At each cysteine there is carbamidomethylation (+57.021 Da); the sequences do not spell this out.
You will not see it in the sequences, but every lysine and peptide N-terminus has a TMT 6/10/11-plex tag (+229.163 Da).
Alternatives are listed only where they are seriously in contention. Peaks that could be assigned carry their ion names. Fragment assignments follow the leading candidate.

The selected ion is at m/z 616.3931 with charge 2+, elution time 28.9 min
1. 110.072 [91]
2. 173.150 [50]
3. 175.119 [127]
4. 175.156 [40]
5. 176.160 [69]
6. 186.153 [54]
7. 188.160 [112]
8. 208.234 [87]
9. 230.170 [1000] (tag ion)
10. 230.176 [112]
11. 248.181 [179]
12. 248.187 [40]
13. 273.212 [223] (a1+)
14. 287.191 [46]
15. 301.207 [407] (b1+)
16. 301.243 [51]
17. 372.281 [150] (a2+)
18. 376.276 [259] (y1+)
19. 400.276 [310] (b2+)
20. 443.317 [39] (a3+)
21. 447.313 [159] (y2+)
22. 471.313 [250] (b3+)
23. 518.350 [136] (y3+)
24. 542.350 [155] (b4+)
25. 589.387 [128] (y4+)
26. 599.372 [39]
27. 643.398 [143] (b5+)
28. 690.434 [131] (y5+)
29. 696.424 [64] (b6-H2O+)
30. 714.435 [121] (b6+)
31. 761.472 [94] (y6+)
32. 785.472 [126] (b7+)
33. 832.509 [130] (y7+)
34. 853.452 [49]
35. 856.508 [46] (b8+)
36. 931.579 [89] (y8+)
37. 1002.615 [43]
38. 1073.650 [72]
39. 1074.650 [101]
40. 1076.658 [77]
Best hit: AVAATAAAK
Reliability: near certain, 99%
Monoisotopic mass: 1230.7702 Da; Precursor mass error: +1.2 ppm; Protein match: Very-long-chain (3R)-3-hydroxyacyl-CoA dehydratase 2 (HACD2, Q6Y1H2); Position in protein: 3-11; Precursor neutral mass: 1230.772 Da; Termini: one end was not made by the enzyme

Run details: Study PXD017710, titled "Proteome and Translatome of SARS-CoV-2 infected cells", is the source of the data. Sample source (organism): Homo sapiens. Experimental condition: run type: fraction series; material: cells; fraction: 5. Proteins were cut into peptides with trypsin. Acquisition: HCD on Q Exactive HF.